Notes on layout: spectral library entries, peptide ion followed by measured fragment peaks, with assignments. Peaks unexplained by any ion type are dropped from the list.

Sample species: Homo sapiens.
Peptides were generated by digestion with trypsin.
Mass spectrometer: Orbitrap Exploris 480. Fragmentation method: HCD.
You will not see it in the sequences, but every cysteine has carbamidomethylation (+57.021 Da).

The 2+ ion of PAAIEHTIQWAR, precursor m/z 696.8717
	169.096 = 0.21 "b(2)+"
	175.119 = 0.34 "y(1)+"
	240.135 = 0.77 "b(3)+"
	577.312 = 0.23 "y(9)++"
	612.831 = 0.32 "y(10)++"
	648.336 = 0.27 "y(11)++"
	687.864 = 0.46 "precursor-H2O++"
	774.428 = 0.26 "y(6)+"
	911.489 = 0.73 "y(7)+"
	1040.526 = 1.00 "y(8)+"
	1224.625 = 0.26 "y(10)+"
Est. probability: 0.99

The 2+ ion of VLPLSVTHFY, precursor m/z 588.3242
	110.071 = 0.06 "immonium H"
	120.080 = 0.25 "immonium F"
	136.075 = 0.05 "immonium Y"
	182.081 = 0.03 "y(1)+"
	183.148 = 0.58 "internal LP-CO"
	185.164 = 0.64 "a(2)+"
	187.107 = 0.04 "internal SV"
	211.143 = 0.31 "internal LP"
	213.159 = 0.25 "b(2)+"
	239.114 = 0.06 "internal TH"
	285.132 = 0.04 "internal HF"
	298.176 = 0.05 "internal PLS"
	329.149 = 0.12 "y(2)+"
	386.181 = 0.03 "internal THF"
	425.211 = 0.09 "internal SVTH"
	466.206 = 0.19 "y(3)+"
	473.244 = 0.13 "y(8)-H2O++"
	482.248 = 1.00 "y(8)++"
	567.255 = 0.18 "y(4)+"
	635.349 = 0.23 "internal PLSVTH"
	666.317 = 0.10 "y(5)+"
	753.353 = 0.85 "y(6)+"
	866.438 = 0.34 "y(7)+"
	963.490 = 0.67 "y(8)+"
Est. probability: 0.99